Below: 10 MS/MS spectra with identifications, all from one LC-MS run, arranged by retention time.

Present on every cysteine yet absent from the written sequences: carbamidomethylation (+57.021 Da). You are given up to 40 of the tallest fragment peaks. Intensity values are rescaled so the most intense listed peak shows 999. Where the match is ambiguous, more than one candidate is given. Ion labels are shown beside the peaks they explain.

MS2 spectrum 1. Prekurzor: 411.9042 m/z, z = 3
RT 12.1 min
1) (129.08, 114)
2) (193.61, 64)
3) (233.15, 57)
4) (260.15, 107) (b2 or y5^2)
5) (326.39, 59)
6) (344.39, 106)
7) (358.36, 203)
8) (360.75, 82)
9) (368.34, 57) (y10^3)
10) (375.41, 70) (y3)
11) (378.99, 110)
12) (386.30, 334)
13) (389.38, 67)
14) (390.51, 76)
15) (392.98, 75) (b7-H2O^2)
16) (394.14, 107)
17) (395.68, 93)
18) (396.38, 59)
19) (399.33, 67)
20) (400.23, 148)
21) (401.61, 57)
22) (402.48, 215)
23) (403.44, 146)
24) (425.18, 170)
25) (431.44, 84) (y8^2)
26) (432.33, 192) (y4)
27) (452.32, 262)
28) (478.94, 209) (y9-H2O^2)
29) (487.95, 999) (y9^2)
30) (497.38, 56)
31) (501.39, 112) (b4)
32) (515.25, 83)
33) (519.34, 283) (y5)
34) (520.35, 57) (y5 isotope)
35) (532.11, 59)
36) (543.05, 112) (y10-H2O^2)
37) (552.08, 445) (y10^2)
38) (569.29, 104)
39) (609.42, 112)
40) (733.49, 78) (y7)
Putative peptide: MKIKTISGAER
Confidence in the match: 99%
Mods: none | Protein: Histidinol dehydrogenase (hisD, O34651)

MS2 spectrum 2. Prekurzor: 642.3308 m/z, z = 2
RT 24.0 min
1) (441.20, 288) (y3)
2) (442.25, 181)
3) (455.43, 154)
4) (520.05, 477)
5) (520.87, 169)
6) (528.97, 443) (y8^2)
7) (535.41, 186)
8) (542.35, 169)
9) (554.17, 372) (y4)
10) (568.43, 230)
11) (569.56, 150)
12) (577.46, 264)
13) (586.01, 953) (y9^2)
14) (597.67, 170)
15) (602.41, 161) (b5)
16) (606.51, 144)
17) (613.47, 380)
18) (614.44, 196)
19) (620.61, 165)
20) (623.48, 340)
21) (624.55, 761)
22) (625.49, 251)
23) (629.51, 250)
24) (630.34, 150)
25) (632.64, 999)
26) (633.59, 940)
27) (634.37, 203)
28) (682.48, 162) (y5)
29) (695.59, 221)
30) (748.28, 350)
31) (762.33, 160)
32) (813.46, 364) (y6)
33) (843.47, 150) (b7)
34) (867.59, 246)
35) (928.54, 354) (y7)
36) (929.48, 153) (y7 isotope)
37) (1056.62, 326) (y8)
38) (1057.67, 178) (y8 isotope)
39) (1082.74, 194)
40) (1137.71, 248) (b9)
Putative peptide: LNQDMKLYMK
Confidence in the match: 99%
Mods: none | Protein: Uncharacterized protein YqeY (yqeY, P54464)

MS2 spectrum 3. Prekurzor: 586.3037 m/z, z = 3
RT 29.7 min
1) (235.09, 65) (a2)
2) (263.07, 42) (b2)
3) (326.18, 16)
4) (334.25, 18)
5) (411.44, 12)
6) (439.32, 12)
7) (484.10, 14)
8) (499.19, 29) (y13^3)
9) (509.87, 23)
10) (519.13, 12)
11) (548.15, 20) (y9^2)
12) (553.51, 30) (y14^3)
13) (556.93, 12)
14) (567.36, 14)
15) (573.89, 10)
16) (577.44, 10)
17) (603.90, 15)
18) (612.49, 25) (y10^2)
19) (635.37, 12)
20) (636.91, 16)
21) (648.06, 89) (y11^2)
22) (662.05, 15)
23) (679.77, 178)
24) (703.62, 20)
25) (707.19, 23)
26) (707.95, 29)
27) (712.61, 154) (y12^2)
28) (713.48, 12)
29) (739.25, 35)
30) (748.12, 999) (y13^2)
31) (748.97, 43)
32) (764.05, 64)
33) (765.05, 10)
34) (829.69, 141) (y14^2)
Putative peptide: VYAEAQEIADHLKNR
Confidence in the match: 99%
Mods: none | Protein: Cell division protein SepF (sepF, O31728)

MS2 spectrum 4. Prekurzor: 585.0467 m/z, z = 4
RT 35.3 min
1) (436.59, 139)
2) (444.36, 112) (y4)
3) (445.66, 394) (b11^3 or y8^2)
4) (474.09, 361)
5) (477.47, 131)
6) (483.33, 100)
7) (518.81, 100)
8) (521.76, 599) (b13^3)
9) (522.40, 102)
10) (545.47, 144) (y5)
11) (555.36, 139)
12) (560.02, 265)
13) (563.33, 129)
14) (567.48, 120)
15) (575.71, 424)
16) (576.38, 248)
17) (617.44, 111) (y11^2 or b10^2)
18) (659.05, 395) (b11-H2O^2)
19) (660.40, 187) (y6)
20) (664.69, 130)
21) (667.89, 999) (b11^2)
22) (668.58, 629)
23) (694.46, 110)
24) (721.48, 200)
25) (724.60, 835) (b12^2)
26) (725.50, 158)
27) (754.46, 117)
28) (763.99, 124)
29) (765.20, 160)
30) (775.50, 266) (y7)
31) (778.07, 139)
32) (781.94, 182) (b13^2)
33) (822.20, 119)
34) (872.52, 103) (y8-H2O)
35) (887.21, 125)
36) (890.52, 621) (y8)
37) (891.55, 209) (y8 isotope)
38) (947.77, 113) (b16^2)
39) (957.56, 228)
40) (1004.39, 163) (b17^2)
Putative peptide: VKCSICDKIETIDDDTLIAK
Confidence in the match: 90%
Mods: only the fixed ones | Protein: Uncharacterized protein YlaI (ylaI, O07633)

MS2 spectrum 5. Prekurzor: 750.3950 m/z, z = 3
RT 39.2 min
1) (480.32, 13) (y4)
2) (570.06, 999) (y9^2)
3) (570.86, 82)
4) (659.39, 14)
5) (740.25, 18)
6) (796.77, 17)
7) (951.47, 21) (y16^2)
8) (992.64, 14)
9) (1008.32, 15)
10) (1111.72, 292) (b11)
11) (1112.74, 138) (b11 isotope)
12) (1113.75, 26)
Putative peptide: FSGGPVIIPKDPRFEEYGLK
Confidence in the match: 90%
Mods: none | Protein: Lactate utilization protein C (lutC, O32259)

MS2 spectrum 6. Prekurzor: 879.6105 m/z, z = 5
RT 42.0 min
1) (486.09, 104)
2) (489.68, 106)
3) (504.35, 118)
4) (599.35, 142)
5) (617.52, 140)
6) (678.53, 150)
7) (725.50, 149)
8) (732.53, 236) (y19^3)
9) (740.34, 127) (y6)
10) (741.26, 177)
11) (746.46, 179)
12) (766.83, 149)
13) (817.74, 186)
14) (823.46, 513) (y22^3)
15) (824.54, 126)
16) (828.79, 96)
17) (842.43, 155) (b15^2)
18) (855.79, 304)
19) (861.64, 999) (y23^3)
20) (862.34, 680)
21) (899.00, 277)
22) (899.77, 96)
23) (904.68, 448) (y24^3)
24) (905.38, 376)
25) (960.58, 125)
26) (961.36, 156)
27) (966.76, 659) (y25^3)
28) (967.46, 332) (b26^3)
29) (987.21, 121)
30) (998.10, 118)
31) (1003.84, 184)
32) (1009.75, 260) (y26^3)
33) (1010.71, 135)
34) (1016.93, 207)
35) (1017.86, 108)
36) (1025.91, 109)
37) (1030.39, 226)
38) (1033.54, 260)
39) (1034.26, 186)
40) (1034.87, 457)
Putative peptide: FLSTSTKTSNETAEWEDGNTYPVIKVEVSSDTHPFYTGR
Confidence in the match: 90%
Mods: none | Protein: Large ribosomal subunit protein bL31B (rpmE2, O34967)

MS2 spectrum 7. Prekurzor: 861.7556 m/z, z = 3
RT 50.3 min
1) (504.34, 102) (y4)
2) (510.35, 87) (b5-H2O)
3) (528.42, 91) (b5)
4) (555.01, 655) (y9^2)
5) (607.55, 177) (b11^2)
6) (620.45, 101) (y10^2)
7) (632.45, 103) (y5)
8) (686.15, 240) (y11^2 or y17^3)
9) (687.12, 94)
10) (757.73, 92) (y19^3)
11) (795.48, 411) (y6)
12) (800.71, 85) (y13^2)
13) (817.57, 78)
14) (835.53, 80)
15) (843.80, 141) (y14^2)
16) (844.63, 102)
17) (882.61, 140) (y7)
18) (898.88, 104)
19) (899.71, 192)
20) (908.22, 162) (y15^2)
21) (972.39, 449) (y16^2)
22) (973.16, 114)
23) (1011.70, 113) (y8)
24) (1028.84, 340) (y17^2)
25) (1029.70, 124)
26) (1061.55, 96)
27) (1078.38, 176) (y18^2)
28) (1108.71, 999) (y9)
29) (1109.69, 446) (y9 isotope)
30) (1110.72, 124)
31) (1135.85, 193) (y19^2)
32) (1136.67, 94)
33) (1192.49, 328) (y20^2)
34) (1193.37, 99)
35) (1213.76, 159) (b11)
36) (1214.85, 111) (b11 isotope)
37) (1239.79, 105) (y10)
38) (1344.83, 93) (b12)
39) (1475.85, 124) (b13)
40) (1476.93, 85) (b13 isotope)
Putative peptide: SILDVIKQSNDMMPESYKELSR
Confidence in the match: 99%
Mods: none | Protein: Quinolinate synthase (nadA, Q9KWZ1)

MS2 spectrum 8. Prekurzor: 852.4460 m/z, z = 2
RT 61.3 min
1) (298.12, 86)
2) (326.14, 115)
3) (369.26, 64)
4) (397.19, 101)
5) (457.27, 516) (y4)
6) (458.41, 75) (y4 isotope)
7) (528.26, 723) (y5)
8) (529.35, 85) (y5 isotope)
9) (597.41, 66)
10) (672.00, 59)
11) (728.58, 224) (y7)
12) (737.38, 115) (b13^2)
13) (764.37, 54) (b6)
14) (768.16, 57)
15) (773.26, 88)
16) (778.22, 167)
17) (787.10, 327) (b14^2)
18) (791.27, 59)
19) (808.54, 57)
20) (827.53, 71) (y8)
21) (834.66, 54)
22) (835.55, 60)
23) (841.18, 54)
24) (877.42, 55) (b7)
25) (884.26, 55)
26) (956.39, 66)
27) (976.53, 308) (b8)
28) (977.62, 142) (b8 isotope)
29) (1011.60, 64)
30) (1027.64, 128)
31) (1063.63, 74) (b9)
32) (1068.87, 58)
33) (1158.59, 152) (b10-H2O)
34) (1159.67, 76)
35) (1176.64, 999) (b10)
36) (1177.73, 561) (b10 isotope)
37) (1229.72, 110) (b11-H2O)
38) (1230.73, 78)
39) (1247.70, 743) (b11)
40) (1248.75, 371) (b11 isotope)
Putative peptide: ENNFMKIVSLAPEVI
Confidence in the match: 99%
Mods: none | Protein: Large ribosomal subunit protein uL14 (rplN, P12875)

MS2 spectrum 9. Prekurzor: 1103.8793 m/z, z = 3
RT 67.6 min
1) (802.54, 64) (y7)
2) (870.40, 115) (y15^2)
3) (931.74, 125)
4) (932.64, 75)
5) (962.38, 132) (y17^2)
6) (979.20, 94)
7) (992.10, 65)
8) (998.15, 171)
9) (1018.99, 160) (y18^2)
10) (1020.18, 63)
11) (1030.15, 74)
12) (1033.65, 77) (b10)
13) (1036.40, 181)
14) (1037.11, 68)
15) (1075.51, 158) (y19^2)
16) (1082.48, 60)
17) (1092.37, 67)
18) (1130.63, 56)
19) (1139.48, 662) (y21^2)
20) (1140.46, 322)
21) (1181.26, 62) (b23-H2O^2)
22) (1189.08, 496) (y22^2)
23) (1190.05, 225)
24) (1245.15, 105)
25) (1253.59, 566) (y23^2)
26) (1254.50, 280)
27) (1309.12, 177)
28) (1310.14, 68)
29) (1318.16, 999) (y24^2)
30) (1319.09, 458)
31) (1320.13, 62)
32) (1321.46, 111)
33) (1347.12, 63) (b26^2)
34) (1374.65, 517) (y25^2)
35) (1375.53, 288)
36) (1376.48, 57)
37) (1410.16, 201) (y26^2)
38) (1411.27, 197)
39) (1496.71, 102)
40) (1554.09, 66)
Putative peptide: GFDGDALEEVGAIIALALKNHEDEGKLEEAR
Confidence in the match: 90%
Mods: none | Protein: Serine hydroxymethyltransferase (glyA, P39148)

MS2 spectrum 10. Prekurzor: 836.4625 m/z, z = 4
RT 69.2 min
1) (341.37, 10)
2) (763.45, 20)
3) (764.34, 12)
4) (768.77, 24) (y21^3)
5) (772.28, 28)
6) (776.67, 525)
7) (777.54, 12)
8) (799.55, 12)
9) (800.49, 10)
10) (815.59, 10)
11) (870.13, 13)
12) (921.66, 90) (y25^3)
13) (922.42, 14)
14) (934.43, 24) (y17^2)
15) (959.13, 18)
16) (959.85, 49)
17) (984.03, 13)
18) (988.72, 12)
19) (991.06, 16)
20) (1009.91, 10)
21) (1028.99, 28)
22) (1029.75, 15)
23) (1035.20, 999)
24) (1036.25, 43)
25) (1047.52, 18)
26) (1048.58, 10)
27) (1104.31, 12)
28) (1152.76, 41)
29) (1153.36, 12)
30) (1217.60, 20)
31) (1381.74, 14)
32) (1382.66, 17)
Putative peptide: LQPENPTMEPIILQNVSILGKVIGVFRTVH
Confidence in the match: 90%
Mods: none | Protein: LexA repressor (lexA, P31080)

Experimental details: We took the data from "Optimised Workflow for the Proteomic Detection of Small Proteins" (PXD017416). Species of origin: Bacillus subtilis subsp. subtilis str. 168. Recorded for this sample: strain: 168 trp+; material: cells (intracellular proteins); extract: Arg-C digest; method: LTQ Orbitrap Elite, CID. These are CID spectra. Expect fragment mass errors of up to 0.5 m/z.